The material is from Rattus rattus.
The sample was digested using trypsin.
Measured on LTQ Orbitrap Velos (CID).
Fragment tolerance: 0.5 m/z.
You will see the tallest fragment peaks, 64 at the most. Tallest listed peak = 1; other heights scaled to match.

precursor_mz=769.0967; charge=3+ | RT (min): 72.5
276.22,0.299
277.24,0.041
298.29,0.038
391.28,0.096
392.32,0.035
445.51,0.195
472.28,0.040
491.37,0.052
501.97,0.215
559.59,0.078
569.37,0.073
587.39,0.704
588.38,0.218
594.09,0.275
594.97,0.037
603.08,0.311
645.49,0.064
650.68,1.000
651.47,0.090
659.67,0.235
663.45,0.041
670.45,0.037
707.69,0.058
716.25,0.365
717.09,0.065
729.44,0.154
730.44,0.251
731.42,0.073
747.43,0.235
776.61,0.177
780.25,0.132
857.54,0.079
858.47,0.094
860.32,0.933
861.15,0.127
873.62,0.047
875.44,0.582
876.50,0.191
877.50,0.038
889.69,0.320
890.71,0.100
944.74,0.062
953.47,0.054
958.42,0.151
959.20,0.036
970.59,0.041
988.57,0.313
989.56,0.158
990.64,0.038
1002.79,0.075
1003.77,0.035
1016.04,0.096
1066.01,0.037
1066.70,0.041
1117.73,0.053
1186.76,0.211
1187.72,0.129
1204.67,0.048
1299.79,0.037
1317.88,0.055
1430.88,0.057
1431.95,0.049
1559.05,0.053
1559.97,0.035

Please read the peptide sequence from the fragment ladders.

Given a precursor m/z of 769.0967 and a charge of 3+, the neutral mass equals 2304.268 Da.

y ladder from the C-terminus, baseline water + proton = 19.018:
y2 276.22: +257.20 = a gap that fits A + W, or C(+57.02) + P, or E + Q, or R + T (order open)
y3 391.28: +115.06 = D
y5 587.39: +196.11 = a gap that fits P + V (order open)
y6 747.43: +160.04 = C(+57.02)
y7 875.44: +128.01 = Q
y8 988.57: +113.13 = L/I
From the end of the y ladder to the whole peptide (MH+): 1316.71 = a gap that this step does not resolve

b ions: N-terminus first, starting mass one proton (1.007):
b1 392.32: +391.31 = S with the terminal +304.21
b2 491.37: +99.05 = V
b4 663.45: +172.08 = a gap that fits A + T, or D + G (order open)
b5 776.61: +113.16 = L/I
b6 889.69: +113.08 = L/I
b7 1002.79: +113.10 = L/I
b8 1117.73: +114.94 = D
b9 1204.67: +86.94 = S
b10 1317.88: +113.21 = L/I
b11 1430.88: +113.00 = L/I
b12 1559.05: +128.17 = Q

Combined: [iTRAQ8plex]-SV(172.08 Da)LLLDSLLQC[Carbamidomethyl](196.11 Da)D(257.20 Da). These steps give only the mass of each gap. L = Leu or Ile.

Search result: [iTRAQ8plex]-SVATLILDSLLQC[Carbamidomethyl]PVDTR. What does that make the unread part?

172.08 Da is AT, whose residues add up to 172.085.
196.11 Da is PV, whose residues add up to 196.121.
257.20 Da is TR, whose residues add up to 257.149.
Whole peptide: calculated 2304.267 Da, measured 2304.268.

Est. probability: 99%
Peak assignments:
ion	m/z
b10-H2O++	650.68
b13++	860.32
y5	587.39
y7	875.44
b11++	716.25
b6	889.69
y8	988.57
b9++	603.08
y2	276.22
b9-H2O++	594.09
y6-NH3	730.44
y6	747.43
b10++	659.67
y5 isotope	588.38
b7++	501.97
b9-H2O	1186.76
b6++	445.51
y7 isotope	876.50
b5	776.61
y8 isotope	989.56
y6-H2O	729.44
b15++	958.42
b12++	780.25
b9-H2O isotope	1187.72
b6 isotope	890.71
b16++	1016.04
y3	391.28
y7-NH3	858.47
y7-H2O	857.54
b7	1002.79
y5-H2O	569.37
y6-NH3 isotope	731.42
b4-H2O	645.49
b11	1430.88
b10	1317.88
b12	1559.05
b8	1117.73
b2	491.37
b11 isotope	1431.95
b9	1204.67
b4	663.45
y8-H2O	970.59
y4-H2O	472.28
b10-H2O	1299.79
b1	392.32
b7 isotope	1003.77
b12 isotope	1559.97